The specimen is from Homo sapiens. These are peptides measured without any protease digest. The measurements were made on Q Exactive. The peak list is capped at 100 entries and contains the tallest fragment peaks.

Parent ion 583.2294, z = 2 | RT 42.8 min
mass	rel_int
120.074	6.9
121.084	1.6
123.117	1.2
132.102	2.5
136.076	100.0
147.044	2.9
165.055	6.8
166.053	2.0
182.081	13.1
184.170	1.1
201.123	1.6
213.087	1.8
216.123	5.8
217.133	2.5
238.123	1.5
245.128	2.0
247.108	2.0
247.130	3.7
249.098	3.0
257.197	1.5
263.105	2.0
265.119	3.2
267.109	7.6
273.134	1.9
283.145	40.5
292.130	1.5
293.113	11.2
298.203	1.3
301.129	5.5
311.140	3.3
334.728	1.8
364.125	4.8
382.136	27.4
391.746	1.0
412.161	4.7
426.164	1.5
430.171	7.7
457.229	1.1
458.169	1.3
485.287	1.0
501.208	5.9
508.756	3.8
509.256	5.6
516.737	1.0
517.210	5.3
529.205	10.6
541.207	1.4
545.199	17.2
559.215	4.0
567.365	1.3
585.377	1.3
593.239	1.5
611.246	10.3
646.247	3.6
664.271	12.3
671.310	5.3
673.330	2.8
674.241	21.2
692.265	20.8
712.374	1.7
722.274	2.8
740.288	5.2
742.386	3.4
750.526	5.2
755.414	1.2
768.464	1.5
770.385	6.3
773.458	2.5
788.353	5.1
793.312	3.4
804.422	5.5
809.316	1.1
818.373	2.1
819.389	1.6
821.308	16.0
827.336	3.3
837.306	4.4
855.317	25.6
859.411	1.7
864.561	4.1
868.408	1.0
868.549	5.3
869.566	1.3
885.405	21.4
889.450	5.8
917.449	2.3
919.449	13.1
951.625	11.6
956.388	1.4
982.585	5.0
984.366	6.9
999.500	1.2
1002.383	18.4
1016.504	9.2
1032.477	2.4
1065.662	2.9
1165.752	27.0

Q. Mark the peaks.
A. 182.081 = y1 +Y, 611.246 = y4 +HYE, 740.288 = y5 +E, 1002.383 = y7 +FD, 311.140 = b2 +YF, 426.164 = b3 +D, 692.265 = b5 +EH, 984.366 = b7 +YE, 293.113 = y2-H2O, 593.239 = y4-H2O, 722.274 = y5-H2O, 283.145 = a2, 664.271 = a5, 364.125 = int DEH-H2O, 382.136 = int DEH, 412.161 = int EHY-H2O, 430.171 = int EHY, 529.205 = int FDEH, 545.199 = int DEHY, 559.215 = int EHYE, 136.076 = Y immonium

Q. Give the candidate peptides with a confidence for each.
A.
  YFDEHYEY, high
Apparently also in the isolation window: FPDSRTNVDL (2+, m/z 582.29): 132.102 = y1, 245.128 = b2, 247.130 = y2, 804.422 = y7, 818.373 = b7, 917.449 = b8, 919.449 = y8, 1016.504 = y9, 1032.477 = b9